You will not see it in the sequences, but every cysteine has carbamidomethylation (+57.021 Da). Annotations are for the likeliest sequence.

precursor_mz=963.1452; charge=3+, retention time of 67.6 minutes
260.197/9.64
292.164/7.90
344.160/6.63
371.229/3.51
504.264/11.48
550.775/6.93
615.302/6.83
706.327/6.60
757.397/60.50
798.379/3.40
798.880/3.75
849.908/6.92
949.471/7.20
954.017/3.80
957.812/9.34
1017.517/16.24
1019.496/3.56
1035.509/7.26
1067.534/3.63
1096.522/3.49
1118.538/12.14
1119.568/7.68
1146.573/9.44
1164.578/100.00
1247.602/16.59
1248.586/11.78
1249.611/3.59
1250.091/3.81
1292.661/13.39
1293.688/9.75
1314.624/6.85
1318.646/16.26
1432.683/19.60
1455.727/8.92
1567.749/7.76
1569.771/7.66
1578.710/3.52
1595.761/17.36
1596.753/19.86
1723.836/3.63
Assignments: 260.197: y2 +LK, 504.264: y4 +DE, 706.327: y6 +SD, 1067.534: y9 +TFL, 1164.578: y10 +P, 1292.661: y11 +K, 1455.727: y12 +Y, 1569.771: y13 +N, 757.397: b7, 1017.517: b9 +PY, 1118.538: b10 +T, 1247.602: b11 +E, 1318.646: b12 +A, 1432.683: b13 +N, 1595.761: b14 +Y, 798.379: b14++, 1723.836: b15 +K, 1250.091: b22++, 1314.624: b23++ +E, 371.229: y3-H2O, 1146.573: y10-H2O, 550.775: b10-H2O++, 615.302: b11-H2O++, 1578.710: b14-NH3, 1567.749: a14, 292.164: int YK, 798.880: b14++ M+1, 1596.753: b14 M+1
Proposed peptide: (+43.01)-TLRGATNPYTEANYKPTFLSDDELK
P(correct): 0.99
Mods: carbamylation on the N-terminus
Elemental formula: C127H195N33O44
Calculated mass: 2886.4036 Da
Precursor error: +3.5 ppm
Bond coverage: 13 of 24
From protein: Basic helix-loop-helix ARNT-like protein 1 (BMAL1, O00327)
Location: 124-148
Protein's organism: Homo sapiens
Observed mass: 2886.414 Da
Stretches of unproven order: T1-N7, P8-Y9, T17-L19, S20-D21, L24-K25

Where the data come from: Species: Homo sapiens. The sample: strain: U2OS; treatment: untreated; time: 0 h; extract: His10-SUMO-2 conjugate purification (denaturing). Enzymatic digestion was performed using trypsin. Frag. method: HCD.